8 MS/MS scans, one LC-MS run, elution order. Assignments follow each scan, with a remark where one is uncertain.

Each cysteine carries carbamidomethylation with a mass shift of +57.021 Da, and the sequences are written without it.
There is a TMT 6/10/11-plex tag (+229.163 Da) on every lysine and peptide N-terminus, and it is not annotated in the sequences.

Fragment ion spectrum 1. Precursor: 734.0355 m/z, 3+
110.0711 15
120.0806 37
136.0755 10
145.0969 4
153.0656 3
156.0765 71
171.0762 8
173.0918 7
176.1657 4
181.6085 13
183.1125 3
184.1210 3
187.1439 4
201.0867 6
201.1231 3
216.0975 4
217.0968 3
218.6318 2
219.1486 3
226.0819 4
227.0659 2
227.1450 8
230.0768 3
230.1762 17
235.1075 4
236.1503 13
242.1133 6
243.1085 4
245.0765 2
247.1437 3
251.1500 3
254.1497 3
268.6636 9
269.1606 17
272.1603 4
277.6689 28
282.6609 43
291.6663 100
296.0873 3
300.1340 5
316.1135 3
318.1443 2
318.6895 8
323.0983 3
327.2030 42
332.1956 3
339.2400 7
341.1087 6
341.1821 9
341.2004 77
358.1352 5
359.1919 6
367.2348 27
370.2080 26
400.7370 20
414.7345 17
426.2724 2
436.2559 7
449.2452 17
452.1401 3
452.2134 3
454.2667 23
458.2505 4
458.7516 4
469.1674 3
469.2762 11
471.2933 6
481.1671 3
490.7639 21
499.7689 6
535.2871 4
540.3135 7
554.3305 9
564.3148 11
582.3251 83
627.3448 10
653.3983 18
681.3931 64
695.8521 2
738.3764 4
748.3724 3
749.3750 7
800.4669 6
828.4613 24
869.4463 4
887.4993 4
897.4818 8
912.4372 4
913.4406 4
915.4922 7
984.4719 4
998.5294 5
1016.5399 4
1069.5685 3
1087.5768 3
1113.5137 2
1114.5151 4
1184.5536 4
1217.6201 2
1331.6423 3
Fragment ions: 291.6663 b3++ | 582.3251 b3+ | 341.2004 b4++ | 156.0765 y1+ | 681.3931 b4+ | 282.6609 b3-H2O++ | 120.0806 immonium F | 367.2348 b1+ | 370.2080 y3+ | 828.4613 b5+ | 454.2667 b2+ | 653.3983 a4+ | 449.2452 b6-H2O++ | 269.1606 y2+ | 414.7345 b5++ | 110.0711 immonium H | 469.2762 y4+ | 564.3148 b3-H2O+ | 627.3448 y6+ | 554.3305 a3+ | 897.4818 b6-H2O+ | 915.4922 b6+ | 540.3135 y5+ | 436.2559 b2-H2O+ | 339.2400 a1+ | 173.0918 int. TA | 800.4669 a5+ | 201.0867 int. AE | 499.7689 b7-H2O++ | 359.1919 int. SAVT | 998.5294 b7-H2O+ | 358.1352 int. DNQ | 243.1085 int. NQ | 145.0969 int. TA-CO | 458.7516 b6++ M+1 | 738.3764 y7-NH3+ | 216.0975 int. SQ | 1184.5536 y11+ | 1016.5399 b7+ | 984.4719 y9+ | 458.2505 b6++ | 235.1075 int. FS | 869.4463 y8+ | 535.2871 b8-H2O++ | 887.4993 a6+ | 272.1603 int. AVT | 1087.5768 b8+ | 230.0768 int. DN | 184.1210 b1++ | 183.1125 int. VT-H2O | 219.1486 int. VF-CO | 217.0968 int. FS-H2O | 316.1135 int. AED | 1331.6423 b10+ | 254.1497 int. AVT-H2O | 247.1437 int. VF | 1069.5685 b8-H2O+ | 251.1500 y2-H2O+ | 201.1231 int. VT | 332.1956 b4-H2O++ | 1113.5137 y10+ | 218.6318 b2-H2O++ | 227.0659 int. ED-H2O | 245.0765 int. ED | 426.2724 a2+
Suggested sequence: HSQVFSTAEDNQSAVTIH, probability 99%
Modifications: only the fixed ones; Calculated mass: 2199.0759 Da; Organism: Escherichia coli; Neutral mass: 2199.085 Da; Order not fixed by the main ion series: N11-Q12

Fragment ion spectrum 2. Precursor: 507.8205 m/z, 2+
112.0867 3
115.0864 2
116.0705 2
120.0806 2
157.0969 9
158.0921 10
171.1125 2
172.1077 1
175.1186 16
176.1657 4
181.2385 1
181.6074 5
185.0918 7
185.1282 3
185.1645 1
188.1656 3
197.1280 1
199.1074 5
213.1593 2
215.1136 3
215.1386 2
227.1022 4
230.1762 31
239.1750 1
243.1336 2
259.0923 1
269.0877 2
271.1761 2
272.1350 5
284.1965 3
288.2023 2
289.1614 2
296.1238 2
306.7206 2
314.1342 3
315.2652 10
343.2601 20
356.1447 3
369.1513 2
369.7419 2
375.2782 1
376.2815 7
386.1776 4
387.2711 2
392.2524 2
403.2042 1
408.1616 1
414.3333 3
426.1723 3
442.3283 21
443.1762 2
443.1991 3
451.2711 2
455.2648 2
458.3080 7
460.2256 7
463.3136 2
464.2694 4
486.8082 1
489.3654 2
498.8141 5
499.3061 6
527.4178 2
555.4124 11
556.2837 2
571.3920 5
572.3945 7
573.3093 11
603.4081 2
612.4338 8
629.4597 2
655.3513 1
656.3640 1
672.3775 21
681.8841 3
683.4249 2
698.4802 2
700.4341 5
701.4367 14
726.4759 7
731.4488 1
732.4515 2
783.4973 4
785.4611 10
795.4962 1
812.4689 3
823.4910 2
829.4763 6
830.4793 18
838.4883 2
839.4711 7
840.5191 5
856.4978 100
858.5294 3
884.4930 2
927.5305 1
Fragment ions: 442.3283 b2+ | 672.3775 y7+ | 343.2601 b1+ | 175.1186 y1+ | 555.4124 b3+ | 573.3093 y6+ | 158.0921 y1-NH3+ | 315.2652 a1+ | 612.4338 b4+ | 460.2256 y5+ | 726.4759 b5+ | 499.3061 parent-NH3++ | 840.5191 b7+ | 498.8141 parent-H2O++ | 272.1350 y3-NH3+ | 783.4973 b6+ | 386.1776 y4-NH3+ | 414.3333 a2+ | 443.1991 y5-NH3+ | 215.1136 y2-NH3+ | 112.0867 immonium R-NH3 | 556.2837 y6-NH3+ | 823.4910 b7-NH3+ | 289.1614 y3+ | 527.4178 a3+ | 698.4802 a5+ | 403.2042 y4+ | 655.3513 y7-NH3+
Suggested sequence: LVIGNGGR, probability 99%
Modifications: only the fixed ones; Calculated mass: 1013.6185 Da; Organism: Escherichia coli; Neutral mass: 1013.626 Da; Order not fixed by the main ion series: none

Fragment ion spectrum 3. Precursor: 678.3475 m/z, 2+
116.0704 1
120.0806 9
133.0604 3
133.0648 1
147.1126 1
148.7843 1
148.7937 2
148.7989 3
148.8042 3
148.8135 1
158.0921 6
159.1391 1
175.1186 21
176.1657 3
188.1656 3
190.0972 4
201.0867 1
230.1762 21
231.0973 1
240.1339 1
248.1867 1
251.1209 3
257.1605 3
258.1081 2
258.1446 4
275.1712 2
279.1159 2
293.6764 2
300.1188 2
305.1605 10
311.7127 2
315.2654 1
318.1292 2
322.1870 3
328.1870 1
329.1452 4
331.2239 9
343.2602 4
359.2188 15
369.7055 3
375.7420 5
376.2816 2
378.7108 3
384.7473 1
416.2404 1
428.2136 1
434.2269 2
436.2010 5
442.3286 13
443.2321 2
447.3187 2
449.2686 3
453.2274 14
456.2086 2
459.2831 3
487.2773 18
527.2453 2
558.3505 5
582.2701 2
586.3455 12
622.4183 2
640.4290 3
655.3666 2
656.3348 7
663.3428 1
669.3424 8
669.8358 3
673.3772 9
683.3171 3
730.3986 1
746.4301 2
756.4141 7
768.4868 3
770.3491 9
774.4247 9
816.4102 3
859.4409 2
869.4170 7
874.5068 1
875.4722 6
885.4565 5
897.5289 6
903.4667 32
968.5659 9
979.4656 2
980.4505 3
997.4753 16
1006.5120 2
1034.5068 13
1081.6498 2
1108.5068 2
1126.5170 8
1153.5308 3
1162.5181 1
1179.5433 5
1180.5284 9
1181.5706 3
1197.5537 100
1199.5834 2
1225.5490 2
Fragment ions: 903.4667 b6+ | 175.1186 y1+ | 997.4753 y8+ | 453.2274 y3+ | 1034.5068 b7+ | 586.3455 b3+ | 305.1605 y2-NH3+ | 770.3491 y6+ | 774.4247 b5+ | 120.0806 immonium F | 673.3772 b4+ | 669.3424 parent-H2O++ | 869.4170 y7+ | 756.4141 b5-H2O+ | 875.4722 a6+ | 158.0921 y1-NH3+ | 558.3505 a3+ | 885.4565 b6-H2O+ | 436.2010 y3-NH3+ | 251.1209 int. MF-CO | 322.1870 y2+ | 669.8358 parent-NH3++ | 980.4505 y8-NH3+ | 683.3171 y5+ | 1181.5706 b8+ | 582.2701 y4+ | 1006.5120 a7+ | 979.4656 y8-H2O+ | 655.3666 b4-H2O+ | 279.1159 int. MF | 300.1188 int. STE-H2O | 318.1292 int. STE | 231.0973 int. TE
Suggested sequence: EQVSTEMFR, probability 99%
Modifications: only the fixed ones; Calculated mass: 1354.6754 Da; Organism: Escherichia coli; Neutral mass: 1354.680 Da; Order not fixed by the main ion series: none

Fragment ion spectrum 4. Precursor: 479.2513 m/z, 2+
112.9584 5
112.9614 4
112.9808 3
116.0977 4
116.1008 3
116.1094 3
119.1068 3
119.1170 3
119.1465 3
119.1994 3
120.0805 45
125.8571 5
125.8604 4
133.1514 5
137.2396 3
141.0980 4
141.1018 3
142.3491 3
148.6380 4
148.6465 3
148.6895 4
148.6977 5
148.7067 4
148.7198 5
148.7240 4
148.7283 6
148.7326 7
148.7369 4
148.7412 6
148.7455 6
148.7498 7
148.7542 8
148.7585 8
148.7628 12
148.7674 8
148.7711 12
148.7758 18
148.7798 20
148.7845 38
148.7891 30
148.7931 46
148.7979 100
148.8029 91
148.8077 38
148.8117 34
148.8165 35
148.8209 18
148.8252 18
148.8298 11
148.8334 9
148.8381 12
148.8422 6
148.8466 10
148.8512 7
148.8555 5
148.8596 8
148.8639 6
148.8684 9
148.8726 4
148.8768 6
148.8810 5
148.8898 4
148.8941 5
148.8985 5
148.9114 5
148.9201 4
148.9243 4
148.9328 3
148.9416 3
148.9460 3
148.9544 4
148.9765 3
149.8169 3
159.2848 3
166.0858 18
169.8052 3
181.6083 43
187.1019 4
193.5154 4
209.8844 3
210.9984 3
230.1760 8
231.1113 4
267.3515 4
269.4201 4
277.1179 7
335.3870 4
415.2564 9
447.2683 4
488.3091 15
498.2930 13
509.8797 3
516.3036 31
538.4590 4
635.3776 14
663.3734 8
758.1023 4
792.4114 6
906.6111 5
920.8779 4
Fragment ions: nothing assigned
Suggested sequence: unassigned
Neutral mass: 956.488 Da

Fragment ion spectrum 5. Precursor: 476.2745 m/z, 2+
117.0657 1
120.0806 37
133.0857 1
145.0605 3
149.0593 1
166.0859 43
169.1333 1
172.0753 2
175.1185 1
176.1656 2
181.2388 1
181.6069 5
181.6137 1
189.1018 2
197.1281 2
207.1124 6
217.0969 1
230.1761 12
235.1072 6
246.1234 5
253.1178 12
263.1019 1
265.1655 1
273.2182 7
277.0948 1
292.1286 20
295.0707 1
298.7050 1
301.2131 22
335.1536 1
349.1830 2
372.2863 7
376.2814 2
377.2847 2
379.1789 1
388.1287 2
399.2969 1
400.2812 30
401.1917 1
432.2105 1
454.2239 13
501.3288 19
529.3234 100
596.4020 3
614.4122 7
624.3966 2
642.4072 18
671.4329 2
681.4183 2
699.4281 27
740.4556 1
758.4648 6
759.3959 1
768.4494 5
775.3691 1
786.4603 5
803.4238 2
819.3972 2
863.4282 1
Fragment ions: 529.3234 b3+ | 166.0859 y1+ | 120.0806 immonium F | 400.2812 b2+ | 699.4281 b5+ | 301.2131 b1+ | 292.1286 y3-H2O+ | 501.3288 a3+ | 642.4072 b4+ | 253.1178 y2+ | 372.2863 a2+ | 614.4122 a4+ | 273.2182 a1+ | 235.1072 y2-H2O+ | 758.4648 a6+ | 786.4603 b6+ | 768.4494 b6-H2O+ | 145.0605 int. GS | 671.4329 a5+ | 681.4183 b5-H2O+ | 624.3966 b4-H2O+ | 117.0657 int. GS-CO
Suggested sequence: AVEIGSF, probability 98%
Modifications: only the fixed ones; Calculated mass: 950.5276 Da; Organism: Escherichia coli; Neutral mass: 950.534 Da; Order not fixed by the main ion series: none

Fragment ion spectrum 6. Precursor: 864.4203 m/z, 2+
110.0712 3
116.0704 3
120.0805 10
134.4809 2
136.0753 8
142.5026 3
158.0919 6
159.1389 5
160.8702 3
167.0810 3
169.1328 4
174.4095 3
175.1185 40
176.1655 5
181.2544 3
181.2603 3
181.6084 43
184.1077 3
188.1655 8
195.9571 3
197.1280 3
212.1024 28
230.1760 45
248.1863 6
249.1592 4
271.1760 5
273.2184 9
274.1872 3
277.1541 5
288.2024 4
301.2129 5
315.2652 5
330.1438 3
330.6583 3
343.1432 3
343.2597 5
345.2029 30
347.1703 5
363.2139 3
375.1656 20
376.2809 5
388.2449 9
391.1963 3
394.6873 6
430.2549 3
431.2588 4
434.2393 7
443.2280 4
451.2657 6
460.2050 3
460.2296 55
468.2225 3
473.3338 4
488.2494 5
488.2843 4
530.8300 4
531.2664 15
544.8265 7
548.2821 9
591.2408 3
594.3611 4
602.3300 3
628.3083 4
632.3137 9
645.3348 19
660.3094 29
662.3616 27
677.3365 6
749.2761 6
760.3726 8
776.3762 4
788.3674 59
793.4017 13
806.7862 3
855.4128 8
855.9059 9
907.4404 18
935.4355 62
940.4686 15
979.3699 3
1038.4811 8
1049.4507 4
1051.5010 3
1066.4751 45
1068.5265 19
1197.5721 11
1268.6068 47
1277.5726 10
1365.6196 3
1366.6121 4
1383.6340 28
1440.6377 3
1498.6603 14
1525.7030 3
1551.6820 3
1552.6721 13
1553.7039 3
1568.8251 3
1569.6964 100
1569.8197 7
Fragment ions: 935.4355 b6+ | 788.3674 b5+ | 460.2296 b2+ | 1268.6068 y10+ | 1066.4751 b7+ | 175.1185 y1+ | 345.2029 b1+ | 660.3094 b4+ | 1383.6340 y11+ | 212.1024 int. PN | 662.3616 y5+ | 375.1656 int. PNY | 645.3348 y5-NH3+ | 1068.5265 y8+ | 907.4404 a6+ | 531.2664 b3+ | 940.4686 y7+ | 793.4017 y6+ | 1197.5721 y9+ | 120.0805 immonium F | 1277.5726 b9+ | 548.2821 y4-NH3+ | 855.9059 parent-NH3++ | 136.0753 immonium Y | 760.3726 a5+ | 1038.4811 a7+ | 855.4128 parent-H2O++ | 434.2393 y3-NH3+ | 158.0919 y1-NH3+ | 451.2657 y3+ | 271.1760 y2-NH3+ | 488.2494 int. PNYL | 277.1541 int. YL | 288.2024 y2+ | 249.1592 int. YL-CO | 776.3762 y6-NH3+ | 1366.6121 y11-NH3+ | 1049.4507 b7-NH3+ | 1553.7039 b11+ | 1440.6377 b10+ | 1051.5010 y8-NH3+ | 184.1077 int. PN-CO | 343.1432 int. MPN | 1365.6196 y11-H2O+ | 391.1963 int. NYL
Suggested sequence: DDAEQFMPNYLR, probability 99%
Modifications: only the fixed ones; Calculated mass: 1726.8188 Da; Organism: Escherichia coli; Neutral mass: 1726.826 Da; Order not fixed by the main ion series: P8-N9

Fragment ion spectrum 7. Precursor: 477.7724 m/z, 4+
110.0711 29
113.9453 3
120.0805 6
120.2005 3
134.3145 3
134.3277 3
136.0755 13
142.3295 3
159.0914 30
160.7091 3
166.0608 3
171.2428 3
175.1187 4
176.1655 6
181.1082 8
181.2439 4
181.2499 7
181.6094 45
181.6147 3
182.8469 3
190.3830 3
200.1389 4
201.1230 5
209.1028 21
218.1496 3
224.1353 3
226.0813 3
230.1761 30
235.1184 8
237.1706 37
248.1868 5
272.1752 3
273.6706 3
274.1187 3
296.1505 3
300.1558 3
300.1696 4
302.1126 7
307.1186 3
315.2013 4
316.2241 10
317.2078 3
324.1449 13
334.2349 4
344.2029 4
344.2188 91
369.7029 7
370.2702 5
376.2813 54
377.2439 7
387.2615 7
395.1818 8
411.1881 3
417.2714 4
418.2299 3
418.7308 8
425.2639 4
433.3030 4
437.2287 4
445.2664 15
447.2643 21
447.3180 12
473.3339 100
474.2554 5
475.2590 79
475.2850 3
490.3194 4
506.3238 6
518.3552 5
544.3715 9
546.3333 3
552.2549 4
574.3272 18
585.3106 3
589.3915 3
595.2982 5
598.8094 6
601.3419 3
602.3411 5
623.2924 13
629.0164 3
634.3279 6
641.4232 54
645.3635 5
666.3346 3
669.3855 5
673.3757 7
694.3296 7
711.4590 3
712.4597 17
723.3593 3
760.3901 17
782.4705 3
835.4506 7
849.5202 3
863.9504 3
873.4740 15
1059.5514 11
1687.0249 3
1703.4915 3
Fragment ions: 473.3339 y2+ | 344.2188 b1+ | 475.2590 b2+ | 376.2813 y1+ | 641.4232 y4+ | 237.1706 y2++ | 159.0914 immonium W | 110.0711 immonium H | 447.2643 a2+ | 209.1028 int. HA | 574.3272 b3+ | 760.3901 b5+ | 712.4597 y5+ | 873.4740 b6+ | 1059.5514 b7+ | 316.2241 a1+ | 544.3715 y3+ | 181.1082 int. HA-CO | 634.3279 b9++ | 598.8094 b8++ | 645.3635 b4+ | 425.2639 y6++ | 849.5202 y6+ | 300.1558 int. ADL | 546.3333 a3+
Suggested sequence: NMVADLWHAPAPK, probability 99%
Modifications: only the fixed ones; Calculated mass: 1907.0493 Da; Neutral mass: 1907.060 Da; Order not fixed by the main ion series: none

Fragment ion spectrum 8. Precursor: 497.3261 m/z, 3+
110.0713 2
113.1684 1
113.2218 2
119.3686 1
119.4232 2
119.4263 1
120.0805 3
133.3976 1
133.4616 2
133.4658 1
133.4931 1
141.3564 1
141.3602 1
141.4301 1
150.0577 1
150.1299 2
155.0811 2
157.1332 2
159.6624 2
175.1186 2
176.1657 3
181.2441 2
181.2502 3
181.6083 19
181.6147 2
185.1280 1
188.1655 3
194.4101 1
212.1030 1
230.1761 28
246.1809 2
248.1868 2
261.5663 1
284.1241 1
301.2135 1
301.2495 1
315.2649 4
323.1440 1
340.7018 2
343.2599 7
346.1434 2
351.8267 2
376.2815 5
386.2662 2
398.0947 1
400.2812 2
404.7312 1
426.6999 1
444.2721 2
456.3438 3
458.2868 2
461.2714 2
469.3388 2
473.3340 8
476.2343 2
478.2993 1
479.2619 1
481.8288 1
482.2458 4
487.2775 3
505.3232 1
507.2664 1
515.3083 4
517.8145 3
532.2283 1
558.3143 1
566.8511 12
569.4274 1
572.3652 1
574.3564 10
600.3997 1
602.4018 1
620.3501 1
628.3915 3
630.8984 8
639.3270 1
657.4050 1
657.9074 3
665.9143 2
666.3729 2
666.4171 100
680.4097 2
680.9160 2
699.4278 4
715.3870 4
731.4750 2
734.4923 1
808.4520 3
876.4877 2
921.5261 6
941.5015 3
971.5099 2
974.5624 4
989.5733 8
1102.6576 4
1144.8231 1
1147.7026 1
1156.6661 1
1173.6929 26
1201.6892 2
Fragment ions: 574.3564 y7++ | 343.2599 b1+ | 921.5261 y5+ | 315.2649 a1+ | 456.3438 b2+ | 808.4520 y4+ | 517.8145 y6++ | 461.2714 y5++ | 175.1186 y1+ | 569.4274 b3+ | 1147.7026 y7+ | 404.7312 y4++
Suggested sequence: LLLIEKM[+15.9949]R, probability 45%; alternatively anything else, probability 55%
Neutral mass: 1488.956 Da

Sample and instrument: Taxon: Escherichia coli. DH5-alpha E. coli grown in LB, lysed, trypsin-digested, TMT-labelled and multiplexed with varying carrier proteome and BSA; analysed on Orbitrap Fusion by data-dependent MS2 or SPS-MS3 with real-time search. Experimental condition: strain: DH5-alpha; material: cell lysate digest; medium: LB broth. The proteins were cleaved with trypsin. Acquired on Orbitrap Fusion with HCD.